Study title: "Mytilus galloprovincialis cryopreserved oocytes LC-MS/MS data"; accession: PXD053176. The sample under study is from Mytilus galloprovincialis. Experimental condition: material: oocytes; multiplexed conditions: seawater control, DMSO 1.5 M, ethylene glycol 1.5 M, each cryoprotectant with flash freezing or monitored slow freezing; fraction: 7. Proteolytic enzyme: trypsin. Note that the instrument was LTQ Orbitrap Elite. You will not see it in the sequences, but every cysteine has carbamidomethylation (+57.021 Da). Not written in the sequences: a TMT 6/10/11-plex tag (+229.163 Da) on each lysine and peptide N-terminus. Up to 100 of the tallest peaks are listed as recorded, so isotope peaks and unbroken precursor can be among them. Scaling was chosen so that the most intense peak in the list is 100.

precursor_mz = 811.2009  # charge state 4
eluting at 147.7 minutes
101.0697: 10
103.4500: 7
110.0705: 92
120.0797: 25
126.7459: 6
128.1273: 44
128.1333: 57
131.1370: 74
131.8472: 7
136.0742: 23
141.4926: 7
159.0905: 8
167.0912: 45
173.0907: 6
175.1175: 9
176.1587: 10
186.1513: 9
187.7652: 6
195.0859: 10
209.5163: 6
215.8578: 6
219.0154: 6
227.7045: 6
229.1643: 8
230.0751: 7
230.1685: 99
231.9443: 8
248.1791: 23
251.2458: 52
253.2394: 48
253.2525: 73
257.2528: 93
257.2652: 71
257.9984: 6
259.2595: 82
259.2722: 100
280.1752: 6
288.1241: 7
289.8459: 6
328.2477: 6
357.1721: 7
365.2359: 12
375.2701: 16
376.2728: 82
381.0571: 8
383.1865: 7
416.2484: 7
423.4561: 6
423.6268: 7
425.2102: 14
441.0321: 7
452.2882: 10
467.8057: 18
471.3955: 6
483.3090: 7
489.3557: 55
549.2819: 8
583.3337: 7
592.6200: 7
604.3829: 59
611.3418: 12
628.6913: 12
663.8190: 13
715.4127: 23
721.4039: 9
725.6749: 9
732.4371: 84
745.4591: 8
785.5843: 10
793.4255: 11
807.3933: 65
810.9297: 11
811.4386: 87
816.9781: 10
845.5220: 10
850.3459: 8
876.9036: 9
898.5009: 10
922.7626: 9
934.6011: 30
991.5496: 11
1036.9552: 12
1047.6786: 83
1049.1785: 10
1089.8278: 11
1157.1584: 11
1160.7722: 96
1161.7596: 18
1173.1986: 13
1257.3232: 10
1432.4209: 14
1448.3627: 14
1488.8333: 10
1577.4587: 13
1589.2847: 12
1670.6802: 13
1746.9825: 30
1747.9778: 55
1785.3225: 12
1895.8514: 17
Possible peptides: {"KTVFIIHGYNDYATSDLIQDIK": "strong, 90%"}
Mods: only the fixed ones | Formula: C141[13C]12H240N31[15N]3O42 | Theoretical neutral mass: 3240.8003 Da | Error: -8.0 ppm | Matched intensity: 44% | Taxon: Mytilus galloprovincialis | Measured neutral mass: 3240.774 Da | Residues the ladder does not order: K1-F4, H7-G8, Y9-D11, Y12-L17
Annotation:
101.0697 → immonium Q
110.0705 → immonium H
120.0797 → immonium F
128.1273 → tag reporter
128.1333 → tag reporter
131.1370 → tag reporter
136.0742 → immonium Y
230.1685 → intact tag
357.1721 → internal IQD
376.2728 → y1
452.2882 → b8³⁺
467.8057 → b4²⁺
489.3557 → y2
604.3829 → y3
715.4127 → y4-NH3
732.4371 → y4
845.5220 → y5
934.6011 → b4
1047.6786 → b5
1160.7722 → b6
1746.9825 → b11
1747.9778 → b11+i